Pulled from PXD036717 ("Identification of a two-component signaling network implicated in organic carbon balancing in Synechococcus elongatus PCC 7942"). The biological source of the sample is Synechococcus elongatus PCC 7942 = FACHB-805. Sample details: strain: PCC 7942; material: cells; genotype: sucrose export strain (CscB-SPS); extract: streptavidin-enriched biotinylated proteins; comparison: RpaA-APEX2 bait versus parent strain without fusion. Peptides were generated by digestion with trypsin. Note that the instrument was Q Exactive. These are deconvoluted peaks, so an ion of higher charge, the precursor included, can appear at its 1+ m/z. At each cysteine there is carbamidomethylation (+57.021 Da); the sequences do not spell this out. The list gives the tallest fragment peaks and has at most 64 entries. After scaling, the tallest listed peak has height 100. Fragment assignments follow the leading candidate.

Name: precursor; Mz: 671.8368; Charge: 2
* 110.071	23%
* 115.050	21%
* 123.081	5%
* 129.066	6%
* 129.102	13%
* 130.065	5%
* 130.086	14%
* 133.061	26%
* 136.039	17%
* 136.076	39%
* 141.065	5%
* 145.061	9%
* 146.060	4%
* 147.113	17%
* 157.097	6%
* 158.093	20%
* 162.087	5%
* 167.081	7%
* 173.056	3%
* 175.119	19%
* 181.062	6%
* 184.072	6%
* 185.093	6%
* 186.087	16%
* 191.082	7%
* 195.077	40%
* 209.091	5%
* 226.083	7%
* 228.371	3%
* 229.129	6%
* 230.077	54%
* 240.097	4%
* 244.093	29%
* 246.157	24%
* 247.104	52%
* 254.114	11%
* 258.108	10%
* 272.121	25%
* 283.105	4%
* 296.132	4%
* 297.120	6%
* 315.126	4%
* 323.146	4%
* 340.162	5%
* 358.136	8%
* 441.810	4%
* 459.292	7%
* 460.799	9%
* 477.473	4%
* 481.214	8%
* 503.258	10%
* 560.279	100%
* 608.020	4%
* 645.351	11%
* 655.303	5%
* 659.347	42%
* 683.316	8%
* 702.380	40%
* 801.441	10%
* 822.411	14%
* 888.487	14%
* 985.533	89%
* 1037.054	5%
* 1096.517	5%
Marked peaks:
147.113 y1 +K
459.292 y4 +QAI
645.351 y6 +GE
702.380 y7 +G
801.441 y8 +V
888.487 y9 +S
985.533 y10 +P
115.050 b2 +GG
230.077 b3 +D
358.136 b4 +Q
129.102 y1-H2O
130.086 y1-NH3
226.083 int. GGE-H2O
244.093 int. GGE
Rank 1: GGDQPSVGGEQAIK
Match confidence: very strong
Alternatives: none
Modifications: none
Chemical formula: C55H91N17O22
Theoretical neutral mass: 1341.6525 Da
Mass error: +4.9 ppm
Bond coverage: 9 of 13
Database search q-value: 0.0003
Protein match: Probable oxidoreductase (Synpcc7942_2596, Q31JZ3)
Measured neutral mass: 1341.659 Da
Residues whose order the peaks leave open: G9-E10, Q11-I13